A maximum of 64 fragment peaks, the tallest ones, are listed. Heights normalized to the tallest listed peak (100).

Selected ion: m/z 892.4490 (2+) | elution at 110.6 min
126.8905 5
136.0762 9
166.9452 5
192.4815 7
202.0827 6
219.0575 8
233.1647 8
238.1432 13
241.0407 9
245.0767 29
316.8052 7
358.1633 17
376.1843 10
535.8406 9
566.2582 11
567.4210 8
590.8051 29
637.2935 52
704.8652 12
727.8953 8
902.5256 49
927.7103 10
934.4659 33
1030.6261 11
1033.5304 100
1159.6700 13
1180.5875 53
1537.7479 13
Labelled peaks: 566.2582 (b5+); 637.2935 (b6+ +A); 934.4659 (b9+ +PSI); 1033.5304 (b10+ +V); 1180.5875 (b11+ +F); 590.8051 (b11++); 704.8652 (b13++ +ID); 1537.7479 (b14+ +E); 358.1633 (y3-H2O+); 245.0767 (DE internal); 376.1843 (FID internal)
Leading candidate: VAEEHAPSIVFIDEID
Confidence: 0.90
Error: +8.9 ppm
Matched intensity: 66%
Cleavages seen: 7 of 15
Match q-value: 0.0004
Source protein: 26S proteasome regulatory subunit 4 (Psmc1, P62192)
Precursor neutral mass: 1782.883 Da
Specificity: one end was not made by the enzyme
Residues the ladder does not order: V1-H5, P7-I9, I12-D13, I15-D16

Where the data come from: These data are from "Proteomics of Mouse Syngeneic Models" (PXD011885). Sample species: Mus musculus. Conditions of this sample: strain: EL4; tumor type: T cell lymphoma; extract: membrane-enriched fraction. Digestion was done with trypsin. Fragment spectra were generated by HCD and measured on Q Exactive.